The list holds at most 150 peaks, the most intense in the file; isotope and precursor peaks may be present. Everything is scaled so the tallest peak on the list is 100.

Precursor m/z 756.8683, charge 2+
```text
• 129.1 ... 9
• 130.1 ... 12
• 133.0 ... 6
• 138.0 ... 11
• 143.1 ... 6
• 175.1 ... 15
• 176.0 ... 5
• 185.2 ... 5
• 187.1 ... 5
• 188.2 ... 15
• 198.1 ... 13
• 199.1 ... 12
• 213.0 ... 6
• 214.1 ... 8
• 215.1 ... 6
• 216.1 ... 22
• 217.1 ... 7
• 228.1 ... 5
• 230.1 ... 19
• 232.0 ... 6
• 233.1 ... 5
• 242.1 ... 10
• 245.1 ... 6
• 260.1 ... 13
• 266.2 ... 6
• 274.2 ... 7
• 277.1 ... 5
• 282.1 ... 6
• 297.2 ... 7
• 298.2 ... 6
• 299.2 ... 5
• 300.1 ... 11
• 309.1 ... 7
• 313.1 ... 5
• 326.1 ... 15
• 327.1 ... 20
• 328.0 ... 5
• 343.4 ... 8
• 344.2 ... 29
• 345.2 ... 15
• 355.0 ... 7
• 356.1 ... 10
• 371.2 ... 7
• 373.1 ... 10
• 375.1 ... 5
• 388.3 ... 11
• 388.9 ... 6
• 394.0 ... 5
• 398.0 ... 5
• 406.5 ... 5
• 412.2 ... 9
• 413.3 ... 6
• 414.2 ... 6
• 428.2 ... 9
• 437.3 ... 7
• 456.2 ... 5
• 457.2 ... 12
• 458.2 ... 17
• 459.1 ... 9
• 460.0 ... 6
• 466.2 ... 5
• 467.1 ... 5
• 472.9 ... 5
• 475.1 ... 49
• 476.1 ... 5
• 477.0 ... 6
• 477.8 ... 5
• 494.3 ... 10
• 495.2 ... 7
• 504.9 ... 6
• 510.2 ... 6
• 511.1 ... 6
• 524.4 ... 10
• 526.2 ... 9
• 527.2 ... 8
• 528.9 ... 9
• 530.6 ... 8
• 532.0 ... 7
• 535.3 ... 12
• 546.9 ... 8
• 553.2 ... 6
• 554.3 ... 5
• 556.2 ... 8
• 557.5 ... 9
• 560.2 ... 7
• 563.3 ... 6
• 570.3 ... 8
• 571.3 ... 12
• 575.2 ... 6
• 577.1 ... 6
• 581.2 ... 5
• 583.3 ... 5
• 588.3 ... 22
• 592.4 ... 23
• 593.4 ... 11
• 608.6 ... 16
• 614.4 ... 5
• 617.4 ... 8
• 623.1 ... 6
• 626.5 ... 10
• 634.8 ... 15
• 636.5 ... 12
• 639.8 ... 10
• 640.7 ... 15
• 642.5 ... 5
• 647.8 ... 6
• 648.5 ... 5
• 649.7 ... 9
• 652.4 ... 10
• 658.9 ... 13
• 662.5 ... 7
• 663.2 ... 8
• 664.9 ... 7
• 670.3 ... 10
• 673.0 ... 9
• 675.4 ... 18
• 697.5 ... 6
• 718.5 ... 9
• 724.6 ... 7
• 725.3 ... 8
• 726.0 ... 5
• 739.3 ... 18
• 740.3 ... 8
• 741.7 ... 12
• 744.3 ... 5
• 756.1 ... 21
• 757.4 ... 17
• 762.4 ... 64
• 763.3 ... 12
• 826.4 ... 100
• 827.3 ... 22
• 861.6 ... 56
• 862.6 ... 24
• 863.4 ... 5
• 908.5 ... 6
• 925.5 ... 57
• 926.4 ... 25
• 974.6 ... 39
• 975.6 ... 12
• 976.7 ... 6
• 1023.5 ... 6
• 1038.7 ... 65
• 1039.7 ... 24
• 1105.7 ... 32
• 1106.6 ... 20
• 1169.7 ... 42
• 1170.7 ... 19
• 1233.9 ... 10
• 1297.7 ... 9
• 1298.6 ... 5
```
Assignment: NTQMLVSM(+15.99)GFNVR (very strong)
PTMs: oxidation on M8; Theoretical neutral mass: 1511.7225 Da; Taxon: Ruminiclostridium cellulolyticum; Residues the ladder does not order: N1-T2
Peaks accounted for:
ion	m/z
y1	175.1
a2	188.2
b2-H2O	198.1
b2	216.1
y2	274.2
b3-H2O	326.1
b3	344.2
y3	388.3
b4-H2O	457.2
b4-NH3	458.2
b4	475.1
b4 M+1	476.1
y4	535.3
b5-H2O	570.3
b5-NH3	571.3
b5	588.3
y5	592.4
y5 M+1	593.4
b6-NH3	670.3
y6	739.3
y6 M+1	740.3
y7	826.4
y7 M+1	827.3
y8-NH3	908.5
y8	925.5
y8 M+1	926.4
y9	1038.7
y9 M+1	1039.7
y10	1169.7
y10 M+1	1170.7
y11	1297.7
y11 M+1	1298.6

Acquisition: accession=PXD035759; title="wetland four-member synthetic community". Experimental condition: organism: Ruminiclostridium cellulolyticum + Desulfovibrio vulgaris + Methanospirillum hungatei + Methanosaeta concilii; strain: H10 + Hildenborough + JF-1 + GP6; material: cells (quad-culture cell pellet); medium: modified VM medium with 10 g/L cellulose. Digestion was done with trypsin. These are HCD spectra acquired on LTQ Orbitrap Elite. Expect fragment mass errors of up to 0.5 m/z.